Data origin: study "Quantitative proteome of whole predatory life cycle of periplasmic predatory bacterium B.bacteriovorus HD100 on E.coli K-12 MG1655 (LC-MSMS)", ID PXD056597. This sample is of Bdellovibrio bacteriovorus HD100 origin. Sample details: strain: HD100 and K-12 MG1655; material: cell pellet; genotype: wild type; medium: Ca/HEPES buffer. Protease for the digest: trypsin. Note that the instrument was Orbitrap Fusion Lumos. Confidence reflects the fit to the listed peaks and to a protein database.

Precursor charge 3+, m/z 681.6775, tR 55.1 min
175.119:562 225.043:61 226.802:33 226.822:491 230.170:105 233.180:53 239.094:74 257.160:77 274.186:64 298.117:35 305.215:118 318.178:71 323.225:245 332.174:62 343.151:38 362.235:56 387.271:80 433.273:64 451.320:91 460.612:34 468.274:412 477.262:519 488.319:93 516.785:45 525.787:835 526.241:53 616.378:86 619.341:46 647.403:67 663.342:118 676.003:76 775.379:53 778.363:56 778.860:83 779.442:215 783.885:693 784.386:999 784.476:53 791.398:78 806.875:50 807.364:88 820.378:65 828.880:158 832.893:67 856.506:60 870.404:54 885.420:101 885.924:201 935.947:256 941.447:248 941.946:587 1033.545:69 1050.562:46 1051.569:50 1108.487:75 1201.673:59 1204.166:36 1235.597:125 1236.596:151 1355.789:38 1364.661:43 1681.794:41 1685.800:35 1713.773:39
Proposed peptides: {"[+304.2071]-GDWQSDDRYQTLVR": 0.99}
Modified residues: a TMTpro tag on the N-terminus
Chemical formula: C82[13C]7H136N24[15N]2O29
Calculated monoisotopic mass: 2042.0142 Da
Error: -1.7 ppm
Intensity explained: 66%
Cleavages seen: 12 of 13
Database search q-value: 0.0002
Protein match: Penicillin G acylase (Bd2313, Q6MKS0)
Location: 470-483
Stretches of unproven order: S5-D6
Fragment annotation: 784.386 is y12^2 iso1, 525.787 is y8^2, 783.885 is y12^2, 175.119 is y1, 477.262 is b2, 468.274 is y7^2, 779.442 is y6, 885.924 is b12^2 iso1, 828.880 is b11^2, 1236.596 is y10-17 iso1, 1235.597 is y10-17, 305.215 is tag ion, 663.342 is b3, 885.420 is b12^2, 488.319 is y4, 616.378 is y5, 778.860 is b10^2 iso1, 387.271 is y3, 791.398 is b4, 257.160 is y2-17, 676.003 is precursor-17^3, 1108.487 is b7, 1033.545 is y8-17, 832.893 is y13-17^2, 820.378 is b11-17^2, 274.186 is y2, 362.235 is b1, 778.363 is b10^2, 775.379 is y12-17^2, 1051.569 is y8 iso1, 1050.562 is y8, 516.785 is y8-18^2, 1681.794 is y13